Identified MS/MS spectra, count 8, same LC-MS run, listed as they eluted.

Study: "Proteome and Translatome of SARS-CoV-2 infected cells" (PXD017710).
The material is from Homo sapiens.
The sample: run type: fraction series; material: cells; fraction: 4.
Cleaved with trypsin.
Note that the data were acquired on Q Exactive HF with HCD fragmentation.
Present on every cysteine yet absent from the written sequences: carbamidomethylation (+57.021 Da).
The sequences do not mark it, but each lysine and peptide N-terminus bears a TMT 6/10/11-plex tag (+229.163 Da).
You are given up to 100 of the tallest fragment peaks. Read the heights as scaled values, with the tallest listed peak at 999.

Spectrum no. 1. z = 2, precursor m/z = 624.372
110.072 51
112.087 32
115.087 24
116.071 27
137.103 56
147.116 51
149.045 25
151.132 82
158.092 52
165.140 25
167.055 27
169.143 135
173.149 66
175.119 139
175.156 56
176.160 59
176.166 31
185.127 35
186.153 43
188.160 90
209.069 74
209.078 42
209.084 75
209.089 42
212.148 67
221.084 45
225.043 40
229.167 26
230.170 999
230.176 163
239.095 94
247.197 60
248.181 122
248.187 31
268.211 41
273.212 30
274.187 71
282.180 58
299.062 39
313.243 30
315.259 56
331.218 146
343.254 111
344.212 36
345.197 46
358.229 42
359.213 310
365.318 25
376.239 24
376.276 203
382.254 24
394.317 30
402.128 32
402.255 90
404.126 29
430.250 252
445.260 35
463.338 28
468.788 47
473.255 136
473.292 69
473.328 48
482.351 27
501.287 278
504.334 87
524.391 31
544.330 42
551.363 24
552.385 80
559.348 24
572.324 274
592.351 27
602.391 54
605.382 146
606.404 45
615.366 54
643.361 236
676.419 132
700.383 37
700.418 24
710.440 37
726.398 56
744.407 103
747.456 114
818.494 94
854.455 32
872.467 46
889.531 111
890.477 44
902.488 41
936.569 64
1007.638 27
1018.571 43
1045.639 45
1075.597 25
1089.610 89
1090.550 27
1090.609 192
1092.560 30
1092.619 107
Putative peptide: EAAAATQK [almost certain, 99%]
Ions assigned: [(230.170, "tag ion"), (359.213, "b1"), (501.287, "b3"), (572.324, "b4"), (430.250, "b2"), (643.361, "b5"), (376.276, "y1"), (331.218, "a1"), (605.382, "y3"), (676.419, "y4"), (747.456, "y5"), (889.531, "y7"), (744.407, "b6"), (818.494, "y6"), (402.255, "a2"), (504.334, "y2"), (473.292, "a3"), (726.398, "b6-H2O"), (615.366, "p-H2O^2"), (872.467, "b7"), (544.330, "a4"), (854.455, "b7-H2O")]

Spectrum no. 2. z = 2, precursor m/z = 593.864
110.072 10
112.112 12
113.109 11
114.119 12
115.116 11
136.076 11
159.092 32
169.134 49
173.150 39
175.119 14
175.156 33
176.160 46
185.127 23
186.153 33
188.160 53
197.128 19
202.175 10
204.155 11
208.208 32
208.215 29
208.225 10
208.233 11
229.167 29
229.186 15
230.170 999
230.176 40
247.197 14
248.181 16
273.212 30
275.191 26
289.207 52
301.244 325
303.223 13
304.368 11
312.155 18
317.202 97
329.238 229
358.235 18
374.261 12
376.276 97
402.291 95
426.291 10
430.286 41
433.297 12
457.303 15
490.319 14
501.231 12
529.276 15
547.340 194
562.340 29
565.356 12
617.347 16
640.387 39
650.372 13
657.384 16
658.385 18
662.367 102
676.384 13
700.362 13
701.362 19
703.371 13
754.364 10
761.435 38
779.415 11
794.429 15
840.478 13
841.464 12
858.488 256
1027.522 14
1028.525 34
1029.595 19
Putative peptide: VPVDGNK [almost certain, 99%]
Ions assigned: [(230.170, "tag ion"), (301.244, "a1"), (858.488, "y6"), (329.238, "b1"), (547.340, "y3"), (662.367, "y4"), (376.276, "y1"), (640.387, "b4"), (761.435, "y5"), (312.155, "int(PVD)"), (794.429, "b6-NH3"), (490.319, "y2"), (840.478, "y6-H2O"), (841.464, "y6-NH3"), (426.291, "b2")]

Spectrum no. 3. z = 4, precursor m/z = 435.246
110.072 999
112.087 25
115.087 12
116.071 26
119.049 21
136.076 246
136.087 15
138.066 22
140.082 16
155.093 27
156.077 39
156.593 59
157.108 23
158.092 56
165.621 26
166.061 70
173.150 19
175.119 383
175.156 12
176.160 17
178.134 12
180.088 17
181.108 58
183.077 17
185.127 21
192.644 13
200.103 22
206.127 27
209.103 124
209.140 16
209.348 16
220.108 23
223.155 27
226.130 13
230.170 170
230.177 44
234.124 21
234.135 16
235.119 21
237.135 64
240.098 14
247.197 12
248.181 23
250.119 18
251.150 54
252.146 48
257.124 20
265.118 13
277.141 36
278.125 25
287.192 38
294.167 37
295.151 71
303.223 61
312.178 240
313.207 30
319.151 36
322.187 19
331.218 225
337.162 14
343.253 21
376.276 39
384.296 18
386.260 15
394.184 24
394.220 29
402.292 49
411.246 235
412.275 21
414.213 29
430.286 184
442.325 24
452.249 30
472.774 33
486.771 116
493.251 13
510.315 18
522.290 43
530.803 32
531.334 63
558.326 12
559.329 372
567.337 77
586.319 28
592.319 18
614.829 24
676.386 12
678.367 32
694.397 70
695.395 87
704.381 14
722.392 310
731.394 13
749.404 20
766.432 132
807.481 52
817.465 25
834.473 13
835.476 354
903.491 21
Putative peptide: TVEYLHAQGVVHR [almost certain, 99%]
Ions assigned: [(110.072, "immonium H"), (175.119, "y1"), (559.329, "b3"), (835.476, "b5"), (722.392, "b4"), (136.076, "immonium Y"), (312.178, "y2"), (411.246, "y3"), (331.218, "b1"), (430.286, "b2"), (230.170, "tag ion"), (766.432, "y7"), (209.103, "int(HA)"), (486.771, "b6^2"), (695.395, "y6"), (567.337, "y5"), (295.151, "y2-NH3"), (694.397, "a4"), (237.135, "int(VH)"), (531.334, "a3"), (303.223, "a1"), (156.593, "y2^2"), (181.108, "int(HA-CO)"), (158.092, "y1-NH3"), (251.150, "int(LH)"), (807.481, "a5"), (402.292, "a2"), (522.290, "b7^2"), (294.167, "y2-H2O"), (678.367, "y6-NH3"), (452.249, "y8^2"), (394.220, "y3-NH3"), (414.213, "int(YLH)"), (586.319, "b8^2"), (223.155, "int(LH-CO)"), (206.127, "y3^2"), (817.465, "b5-H2O"), (112.087, "immonium R-NH3"), (614.829, "b9^2"), (394.184, "int(HAQG)"), (157.108, "y1-H2O"), (200.103, "int(AQ)"), (903.491, "y8"), (412.275, "b2-H2O"), (749.404, "y7-NH3"), (257.124, "int(AQG)"), (322.187, "int(LHA)"), (510.315, "y4"), (209.140, "int(VH-CO)"), (704.381, "y12^2"), (337.162, "int(HAQ)")]

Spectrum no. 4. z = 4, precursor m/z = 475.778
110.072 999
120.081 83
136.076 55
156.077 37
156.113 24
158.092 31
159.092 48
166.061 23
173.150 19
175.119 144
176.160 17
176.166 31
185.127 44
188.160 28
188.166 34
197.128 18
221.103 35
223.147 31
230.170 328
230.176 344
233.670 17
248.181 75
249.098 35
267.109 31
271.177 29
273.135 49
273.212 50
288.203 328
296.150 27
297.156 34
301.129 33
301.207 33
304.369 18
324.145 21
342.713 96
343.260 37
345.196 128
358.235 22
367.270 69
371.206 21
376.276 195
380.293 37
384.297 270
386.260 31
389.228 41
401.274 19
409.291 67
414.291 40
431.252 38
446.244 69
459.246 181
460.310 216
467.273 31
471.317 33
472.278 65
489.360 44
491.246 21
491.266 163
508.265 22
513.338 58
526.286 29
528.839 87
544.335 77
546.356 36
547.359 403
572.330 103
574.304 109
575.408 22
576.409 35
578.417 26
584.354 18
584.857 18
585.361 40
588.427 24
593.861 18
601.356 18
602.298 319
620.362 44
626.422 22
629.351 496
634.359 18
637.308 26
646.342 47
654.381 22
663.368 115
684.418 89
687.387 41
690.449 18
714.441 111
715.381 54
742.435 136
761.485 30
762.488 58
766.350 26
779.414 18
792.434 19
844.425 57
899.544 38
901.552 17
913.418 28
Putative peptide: DEQIEHWKK [almost certain, 99%]
Ions assigned: [(110.072, "immonium H"), (230.170, "tag ion"), (602.298, "b3"), (460.310, "y3^2"), (376.276, "y1"), (345.196, "b1"), (574.304, "a3"), (528.839, "y4^2"), (367.270, "y2^2"), (446.244, "a2"), (844.425, "b5"), (715.381, "b4"), (159.092, "immonium W"), (687.387, "a4"), (491.246, "b6^2"), (584.857, "y5-H2O^2 iso1"), (584.354, "y5-H2O^2")]

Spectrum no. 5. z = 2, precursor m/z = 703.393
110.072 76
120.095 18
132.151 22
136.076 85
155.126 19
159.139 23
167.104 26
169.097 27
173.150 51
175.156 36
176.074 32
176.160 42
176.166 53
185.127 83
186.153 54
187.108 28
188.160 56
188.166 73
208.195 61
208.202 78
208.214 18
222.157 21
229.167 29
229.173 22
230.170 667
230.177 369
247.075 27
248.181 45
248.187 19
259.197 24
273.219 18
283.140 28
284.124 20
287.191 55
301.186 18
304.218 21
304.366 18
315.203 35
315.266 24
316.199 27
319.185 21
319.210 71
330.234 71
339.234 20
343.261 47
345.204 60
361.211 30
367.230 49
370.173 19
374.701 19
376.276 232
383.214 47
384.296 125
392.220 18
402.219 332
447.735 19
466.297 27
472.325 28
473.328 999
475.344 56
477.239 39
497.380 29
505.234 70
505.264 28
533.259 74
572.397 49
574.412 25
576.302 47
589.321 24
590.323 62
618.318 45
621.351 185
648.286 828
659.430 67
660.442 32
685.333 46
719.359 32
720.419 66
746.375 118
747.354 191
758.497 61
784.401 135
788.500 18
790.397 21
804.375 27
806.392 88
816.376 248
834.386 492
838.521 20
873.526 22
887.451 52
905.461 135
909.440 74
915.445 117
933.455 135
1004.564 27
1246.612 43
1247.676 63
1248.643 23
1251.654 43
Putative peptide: GDMDVSVPK [almost certain, 99%]
Ions assigned: [(473.328, "y2"), (648.286, "b4"), (230.170, "tag ion"), (834.386, "b6"), (402.219, "b2"), (816.376, "b6-H2O"), (376.276, "y1"), (747.354, "b5"), (933.455, "b7"), (905.461, "a7"), (915.445, "b7-H2O"), (806.392, "a6"), (533.259, "b3"), (659.430, "y4"), (758.497, "y5"), (287.191, "b1"), (572.397, "y3"), (719.359, "a5"), (505.264, "a3"), (187.108, "int(VS)"), (1004.564, "y7"), (169.097, "int(VS-H2O)"), (247.075, "int(DM)"), (259.197, "a1"), (873.526, "y6")]

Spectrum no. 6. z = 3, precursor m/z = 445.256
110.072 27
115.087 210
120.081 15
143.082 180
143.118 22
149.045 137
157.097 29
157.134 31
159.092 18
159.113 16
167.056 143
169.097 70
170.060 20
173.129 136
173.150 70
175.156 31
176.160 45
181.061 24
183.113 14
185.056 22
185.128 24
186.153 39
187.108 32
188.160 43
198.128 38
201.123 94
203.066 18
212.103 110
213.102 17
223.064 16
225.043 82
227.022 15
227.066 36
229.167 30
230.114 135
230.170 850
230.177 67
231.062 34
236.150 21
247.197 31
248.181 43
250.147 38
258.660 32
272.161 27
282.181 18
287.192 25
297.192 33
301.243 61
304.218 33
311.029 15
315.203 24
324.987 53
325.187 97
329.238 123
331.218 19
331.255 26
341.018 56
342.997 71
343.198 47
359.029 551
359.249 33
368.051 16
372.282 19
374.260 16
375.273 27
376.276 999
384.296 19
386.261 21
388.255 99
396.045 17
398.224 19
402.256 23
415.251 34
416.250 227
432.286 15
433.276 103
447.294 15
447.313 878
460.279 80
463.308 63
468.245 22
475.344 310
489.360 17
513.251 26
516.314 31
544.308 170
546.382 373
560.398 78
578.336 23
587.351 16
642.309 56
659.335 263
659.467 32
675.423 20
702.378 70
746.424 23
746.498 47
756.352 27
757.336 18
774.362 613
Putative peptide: WQDDLAK [almost certain, 99%]
Ions assigned: [(376.276, "y1"), (447.313, "y2"), (230.170, "tag ion"), (774.362, "b4"), (659.335, "b3"), (416.250, "b1"), (544.308, "b2"), (388.255, "a1"), (560.398, "y3"), (642.309, "b3-NH3"), (359.249, "y1-NH3"), (516.314, "a2"), (756.352, "b4-H2O"), (675.423, "y4"), (159.092, "immonium W"), (757.336, "b4-NH3")]

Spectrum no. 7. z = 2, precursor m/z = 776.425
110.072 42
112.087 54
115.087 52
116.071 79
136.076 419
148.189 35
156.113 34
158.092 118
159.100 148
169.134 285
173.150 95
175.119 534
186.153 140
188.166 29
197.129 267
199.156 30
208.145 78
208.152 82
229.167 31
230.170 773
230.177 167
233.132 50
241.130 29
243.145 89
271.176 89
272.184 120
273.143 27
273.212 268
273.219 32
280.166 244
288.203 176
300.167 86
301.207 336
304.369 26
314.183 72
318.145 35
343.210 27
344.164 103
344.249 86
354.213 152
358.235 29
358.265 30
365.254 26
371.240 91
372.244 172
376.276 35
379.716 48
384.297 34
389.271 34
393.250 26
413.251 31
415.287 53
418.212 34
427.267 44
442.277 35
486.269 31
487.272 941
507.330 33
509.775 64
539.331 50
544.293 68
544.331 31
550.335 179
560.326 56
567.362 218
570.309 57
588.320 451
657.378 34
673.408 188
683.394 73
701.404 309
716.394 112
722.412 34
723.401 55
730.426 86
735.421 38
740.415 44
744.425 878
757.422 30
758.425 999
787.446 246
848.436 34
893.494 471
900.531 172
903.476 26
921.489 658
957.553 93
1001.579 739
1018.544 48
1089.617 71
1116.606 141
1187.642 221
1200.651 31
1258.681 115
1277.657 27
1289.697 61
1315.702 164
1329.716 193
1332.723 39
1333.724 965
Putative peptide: AADTIGYPVM[Oxidation]IR [almost certain, 99%]
Ions assigned: [(758.425, "b6"), (487.272, "b3"), (744.425, "p-CH4SO^2"), (230.170, "tag ion"), (1001.579, "y9-CH4SO"), (921.489, "b7"), (175.119, "y1"), (893.494, "a7"), (588.320, "b4"), (136.076, "immonium Y"), (301.207, "b1"), (701.404, "b5"), (273.212, "a1"), (787.446, "y7-CH4SO"), (1187.642, "y11-CH4SO"), (567.362, "y5-CH4SO"), (673.408, "a5"), (288.203, "y2"), (900.531, "y8-CH4SO"), (372.244, "b2"), (1116.606, "y10-CH4SO"), (158.092, "y1-NH3"), (344.164, "int(PVM[Oxidation])"), (371.240, "y3-CH4SO"), (271.176, "y2-NH3"), (730.426, "a6"), (344.249, "a2"), (683.394, "b5-H2O"), (570.309, "b4-H2O"), (560.326, "a4"), (112.087, "immonium R-NH3"), (1018.544, "b8"), (740.415, "b6-H2O"), (318.145, "int(GYP)"), (418.212, "y3-NH3"), (1200.651, "b10-CH4SO"), (903.476, "b7-H2O")]

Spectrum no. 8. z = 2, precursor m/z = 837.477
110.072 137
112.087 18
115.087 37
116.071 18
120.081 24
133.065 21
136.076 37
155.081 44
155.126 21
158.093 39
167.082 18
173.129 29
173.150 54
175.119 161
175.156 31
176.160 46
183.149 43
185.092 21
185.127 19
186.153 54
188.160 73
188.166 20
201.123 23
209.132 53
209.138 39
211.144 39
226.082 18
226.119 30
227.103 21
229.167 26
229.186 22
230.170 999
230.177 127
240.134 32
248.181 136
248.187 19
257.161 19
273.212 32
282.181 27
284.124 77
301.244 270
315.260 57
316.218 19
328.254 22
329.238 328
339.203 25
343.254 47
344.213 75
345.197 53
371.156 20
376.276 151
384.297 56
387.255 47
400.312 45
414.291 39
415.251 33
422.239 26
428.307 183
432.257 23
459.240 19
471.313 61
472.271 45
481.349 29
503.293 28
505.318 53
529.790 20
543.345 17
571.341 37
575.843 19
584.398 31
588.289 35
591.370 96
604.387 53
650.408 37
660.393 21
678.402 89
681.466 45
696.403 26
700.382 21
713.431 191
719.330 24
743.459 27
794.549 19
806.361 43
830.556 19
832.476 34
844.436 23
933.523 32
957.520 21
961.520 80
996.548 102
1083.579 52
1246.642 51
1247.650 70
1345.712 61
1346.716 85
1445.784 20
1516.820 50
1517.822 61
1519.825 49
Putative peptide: VVYSPGEPLAGTVR [almost certain, 99%]
Ions assigned: [(230.170, "tag ion"), (329.238, "b1"), (301.244, "a1"), (713.431, "y7"), (428.307, "b2"), (175.119, "y1"), (996.548, "y10"), (591.370, "b3"), (678.402, "b4"), (1346.716, "y13 iso1"), (961.520, "b7"), (284.124, "int(PGE)"), (1247.650, "y12 iso1"), (1345.712, "y13"), (1083.579, "y11"), (1246.642, "y12"), (400.312, "a2"), (158.093, "y1-NH3"), (136.076, "immonium Y"), (650.408, "a4"), (832.476, "b6"), (933.523, "a7"), (503.293, "y5"), (282.181, "int(PLA)"), (696.403, "y7-NH3"), (339.203, "int(PLAG)"), (432.257, "y4"), (660.393, "b4-H2O"), (371.156, "int(SPGE)"), (257.161, "y2-NH3"), (112.087, "immonium R-NH3")]